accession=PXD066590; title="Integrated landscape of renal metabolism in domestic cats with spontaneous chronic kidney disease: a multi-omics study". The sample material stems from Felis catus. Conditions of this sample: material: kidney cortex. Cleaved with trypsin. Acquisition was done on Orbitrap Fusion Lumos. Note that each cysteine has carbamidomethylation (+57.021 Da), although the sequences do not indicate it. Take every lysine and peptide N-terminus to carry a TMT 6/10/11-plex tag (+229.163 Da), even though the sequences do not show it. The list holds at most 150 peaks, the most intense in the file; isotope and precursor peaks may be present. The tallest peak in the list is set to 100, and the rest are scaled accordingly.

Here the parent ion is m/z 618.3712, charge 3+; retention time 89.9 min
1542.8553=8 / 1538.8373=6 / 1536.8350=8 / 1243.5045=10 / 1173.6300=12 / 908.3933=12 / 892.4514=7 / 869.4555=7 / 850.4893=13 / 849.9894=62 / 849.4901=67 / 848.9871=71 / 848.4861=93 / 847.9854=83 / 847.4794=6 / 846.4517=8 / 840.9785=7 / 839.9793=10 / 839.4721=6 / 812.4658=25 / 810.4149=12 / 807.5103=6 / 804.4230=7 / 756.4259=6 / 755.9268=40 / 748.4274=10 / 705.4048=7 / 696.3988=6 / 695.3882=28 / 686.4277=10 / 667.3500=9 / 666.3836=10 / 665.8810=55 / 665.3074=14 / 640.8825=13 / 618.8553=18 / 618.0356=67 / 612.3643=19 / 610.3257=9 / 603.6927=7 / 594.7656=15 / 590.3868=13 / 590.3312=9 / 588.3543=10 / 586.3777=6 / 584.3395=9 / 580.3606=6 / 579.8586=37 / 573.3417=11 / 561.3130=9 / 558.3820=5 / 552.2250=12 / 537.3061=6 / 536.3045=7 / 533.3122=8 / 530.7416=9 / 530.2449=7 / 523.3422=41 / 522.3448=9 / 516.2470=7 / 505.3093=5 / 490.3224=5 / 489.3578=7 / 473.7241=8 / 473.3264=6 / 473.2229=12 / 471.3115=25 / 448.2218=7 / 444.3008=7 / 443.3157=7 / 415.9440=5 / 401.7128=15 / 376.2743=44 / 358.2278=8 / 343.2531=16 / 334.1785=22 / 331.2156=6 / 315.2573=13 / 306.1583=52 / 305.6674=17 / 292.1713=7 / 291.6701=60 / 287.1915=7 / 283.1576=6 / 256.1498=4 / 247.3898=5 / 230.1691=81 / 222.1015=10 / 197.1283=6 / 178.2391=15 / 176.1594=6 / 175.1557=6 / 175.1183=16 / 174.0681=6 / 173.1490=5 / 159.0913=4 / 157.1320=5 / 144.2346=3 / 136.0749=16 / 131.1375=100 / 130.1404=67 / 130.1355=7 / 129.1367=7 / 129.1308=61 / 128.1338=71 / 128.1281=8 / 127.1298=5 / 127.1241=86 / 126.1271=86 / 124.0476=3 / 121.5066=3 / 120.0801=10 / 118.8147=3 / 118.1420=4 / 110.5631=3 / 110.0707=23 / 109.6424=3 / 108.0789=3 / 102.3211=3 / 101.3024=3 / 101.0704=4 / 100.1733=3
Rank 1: ITEIKDGDFK (99%)
Modified residues: only the fixed ones
Calculated mass: 1852.0914 Da
Precursor error: +0.2 ppm
Protein: Decorin (DCN, A0ABI7XAI6)
Position in protein: 94-103
Taxon: Felis catus
Measured neutral mass: 1852.092 Da
Assigned peaks: 120.0801 (imm. F), 126.1271 (reporter ion), 127.1241 (reporter ion), 127.1298 (reporter ion), 128.1281 (reporter ion), 128.1338 (reporter ion), 129.1308 (reporter ion), 129.1367 (reporter ion), 130.1355 (reporter ion), 130.1404 (reporter ion), 131.1375 (reporter ion), 230.1691 (whole tag), 315.2573 (a1), 343.2531 (b1), 376.2743 (y1), 444.3008 (b2), 522.3448 (b5(2+)), 523.3422 (y2), 573.3417 (b3), 579.8586 (b6(2+)), 580.3606 (b6(2+) iso1), 584.3395 (y6(2+)), 586.3777 (IKD internal), 612.3643 (precursor-H2O(3+)), 640.8825 (y7(2+)), 665.8810 (b8(2+)), 666.3836 (b8(2+) iso1), 686.4277 (b4), 695.3882 (y4), 705.4048 (y8(2+)), 755.9268 (y9(2+)), 756.4259 (y9(2+) iso1), 810.4149 (y5)